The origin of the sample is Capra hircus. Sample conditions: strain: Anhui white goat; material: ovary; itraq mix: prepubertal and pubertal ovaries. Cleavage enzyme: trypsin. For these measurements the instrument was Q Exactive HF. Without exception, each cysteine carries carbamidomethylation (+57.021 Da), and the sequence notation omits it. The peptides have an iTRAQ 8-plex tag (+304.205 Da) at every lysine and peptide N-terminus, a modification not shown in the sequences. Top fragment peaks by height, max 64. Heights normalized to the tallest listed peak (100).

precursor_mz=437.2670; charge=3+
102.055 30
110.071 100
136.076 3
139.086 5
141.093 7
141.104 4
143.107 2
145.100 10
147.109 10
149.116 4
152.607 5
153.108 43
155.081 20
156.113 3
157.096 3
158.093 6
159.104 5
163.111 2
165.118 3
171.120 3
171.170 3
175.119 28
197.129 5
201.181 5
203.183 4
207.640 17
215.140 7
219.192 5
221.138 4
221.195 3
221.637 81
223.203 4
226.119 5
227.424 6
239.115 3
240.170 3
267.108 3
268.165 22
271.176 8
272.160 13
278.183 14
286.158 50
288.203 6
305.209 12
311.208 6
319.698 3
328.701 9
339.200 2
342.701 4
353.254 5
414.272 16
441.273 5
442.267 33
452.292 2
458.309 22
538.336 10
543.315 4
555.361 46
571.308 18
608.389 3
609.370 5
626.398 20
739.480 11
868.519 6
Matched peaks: y1 175.12; y2 288.20; y4 458.31; y5 555.36; y5 2+ 278.18; y6 626.40; y7 739.48; y8 868.52; b1 442.27; b1 2+ 221.64; b2 571.31; b2 2+ 286.16; b3 2+ 342.70; y1-NH3 158.09; y2-NH3 271.18; y5-NH3 538.34; y6-NH3 609.37; a1 414.27; a2 543.32; internal PG 155.08; internal APG 226.12; internal PGI 268.17; internal IAPG 339.20; imm E 102.06; imm H 110.07; intact tag 305.21
Suggested sequence: HEIAPGIIR, 0.99
Calculated mass: 1308.7821 Da; Mass error: -2.2 ppm; Residues the ladder does not order: G6-I7